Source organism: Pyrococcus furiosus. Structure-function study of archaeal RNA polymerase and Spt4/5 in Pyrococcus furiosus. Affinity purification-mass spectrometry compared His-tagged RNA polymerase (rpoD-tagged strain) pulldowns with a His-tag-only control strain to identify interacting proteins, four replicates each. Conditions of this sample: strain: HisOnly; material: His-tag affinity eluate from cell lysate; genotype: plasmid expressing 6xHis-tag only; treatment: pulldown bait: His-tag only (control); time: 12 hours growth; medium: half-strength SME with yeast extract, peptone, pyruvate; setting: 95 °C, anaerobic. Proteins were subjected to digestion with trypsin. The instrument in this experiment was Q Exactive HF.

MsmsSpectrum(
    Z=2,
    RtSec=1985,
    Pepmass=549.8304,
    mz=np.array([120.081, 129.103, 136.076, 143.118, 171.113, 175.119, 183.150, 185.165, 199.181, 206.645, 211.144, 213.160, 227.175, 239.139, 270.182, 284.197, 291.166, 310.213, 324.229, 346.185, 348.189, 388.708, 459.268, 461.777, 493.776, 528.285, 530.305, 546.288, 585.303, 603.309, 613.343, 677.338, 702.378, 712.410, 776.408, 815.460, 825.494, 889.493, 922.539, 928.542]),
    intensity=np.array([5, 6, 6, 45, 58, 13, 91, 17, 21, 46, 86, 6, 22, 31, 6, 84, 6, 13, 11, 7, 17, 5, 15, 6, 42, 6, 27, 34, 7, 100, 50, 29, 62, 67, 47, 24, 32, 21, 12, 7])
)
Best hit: GILLVGPTGSGK (firm, 99%)
Modifications: none
Mass error: +1.6 ppm
Matched intensity: 38%
Bonds covered: 7 of 11
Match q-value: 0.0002
From protein: DNA helicase (PFDSM3638_09290, A0A5C0XT38)
Protein's organism: Pyrococcus furiosus
Measured neutral mass: 1097.646 Da
Ions assigned:
| m/z | ion |
|---|---|
| 129.10 | y1-H2O |
| 143.12 | a2 |
| 171.11 | b2 |
| 270.18 | internal-LVG |
| 284.20 | b3 |
| 291.17 | y3 |
| 348.19 | y4 |
| 546.29 | y6 |
| 585.30 | y7-H2O |
| 603.31 | y7 |
| 702.38 | y8 |
| 815.46 | y9 |
| 928.54 | y10 |